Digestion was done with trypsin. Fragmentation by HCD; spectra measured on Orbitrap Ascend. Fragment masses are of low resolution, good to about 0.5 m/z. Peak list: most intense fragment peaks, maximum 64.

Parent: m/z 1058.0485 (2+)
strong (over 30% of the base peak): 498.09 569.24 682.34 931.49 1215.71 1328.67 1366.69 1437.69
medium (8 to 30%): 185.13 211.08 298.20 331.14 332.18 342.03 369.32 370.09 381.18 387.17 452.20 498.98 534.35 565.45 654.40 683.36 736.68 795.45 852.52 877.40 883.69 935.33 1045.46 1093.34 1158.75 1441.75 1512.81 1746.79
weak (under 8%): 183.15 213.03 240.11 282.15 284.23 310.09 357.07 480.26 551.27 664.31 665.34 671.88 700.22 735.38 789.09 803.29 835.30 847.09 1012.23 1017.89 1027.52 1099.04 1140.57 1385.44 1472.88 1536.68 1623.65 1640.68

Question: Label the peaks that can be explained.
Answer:
  185.13 y_1 or b_2
  298.20 b_3
  369.32 b_4
  551.27 a_6
  569.24 y_5-NH3
  683.36 y_6
  795.45 y_7-NH3
  1140.57 y_11
  1366.69 y_13
  1437.69 y_14
  1512.81 b_16-NH3
  1536.68 y_15
  1746.79 y_17

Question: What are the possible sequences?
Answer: {"ALLAPLVAPEAGEAEPGSQER(+10.01)": "99%"}

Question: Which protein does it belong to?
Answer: Kinesin light chain 2 (KLC2, Q9H0B6), residues 37 to 57.